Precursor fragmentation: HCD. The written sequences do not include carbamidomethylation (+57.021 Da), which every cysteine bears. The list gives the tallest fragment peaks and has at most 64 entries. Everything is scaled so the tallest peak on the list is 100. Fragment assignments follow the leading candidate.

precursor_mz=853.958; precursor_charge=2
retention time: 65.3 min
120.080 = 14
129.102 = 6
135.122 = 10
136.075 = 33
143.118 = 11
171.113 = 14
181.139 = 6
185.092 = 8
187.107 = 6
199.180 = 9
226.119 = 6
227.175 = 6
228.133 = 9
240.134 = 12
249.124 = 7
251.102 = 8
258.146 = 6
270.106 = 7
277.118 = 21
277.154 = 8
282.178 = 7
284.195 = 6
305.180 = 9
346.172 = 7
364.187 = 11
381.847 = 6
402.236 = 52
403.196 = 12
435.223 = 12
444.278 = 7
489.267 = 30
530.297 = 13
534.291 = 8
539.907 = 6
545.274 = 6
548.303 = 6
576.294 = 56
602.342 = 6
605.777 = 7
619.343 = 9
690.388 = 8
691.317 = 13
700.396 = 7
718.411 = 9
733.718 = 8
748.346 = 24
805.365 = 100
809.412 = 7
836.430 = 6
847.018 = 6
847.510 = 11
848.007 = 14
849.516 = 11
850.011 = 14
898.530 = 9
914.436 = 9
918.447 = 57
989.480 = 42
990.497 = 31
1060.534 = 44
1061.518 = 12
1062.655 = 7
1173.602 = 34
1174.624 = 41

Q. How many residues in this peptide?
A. 18 residues long.

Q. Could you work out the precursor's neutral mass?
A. 1705.901 Da, found by subtracting 1.00728 from the m/z and multiplying the difference by 2.

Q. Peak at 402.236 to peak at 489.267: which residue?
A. The match is serine (S): gap 87.031, residue mass 87.032.

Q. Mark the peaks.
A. 305.180 -> y3 +SAK, 402.236 -> y4 +P, 489.267 -> y5 +S, 576.294 -> y6 +S, 691.317 -> y7 +N[+0.9840], 748.346 -> y8 +G, 805.365 -> y9 +G, 403.196 -> y9^2+, 918.447 -> y10 +L, 989.480 -> y11 +A, 1060.534 -> y12 +A, 1173.602 -> y13 +L, 171.113 -> b2 +VA, 258.146 -> b3 +S, 534.291 -> b5 +YL, 718.411 -> b7 +LA, 129.102 -> y1-H2O, 240.134 -> b3-H2O, 700.396 -> b7-H2O, 143.118 -> a2, 185.092 -> int. SP, 199.180 -> int. LL-CO, 227.175 -> int. LL, 228.133 -> int. LGG, 251.102 -> int. SY, 277.154 -> int. YL, 346.172 -> int. SYL-H2O, 364.187 -> int. SYL, 435.223 -> int. ASYL, 136.075 -> immonium Y

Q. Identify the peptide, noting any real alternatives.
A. VASYLLAALGGN[+0.9840]SSPSAK
Assignment confidence: firm, 99%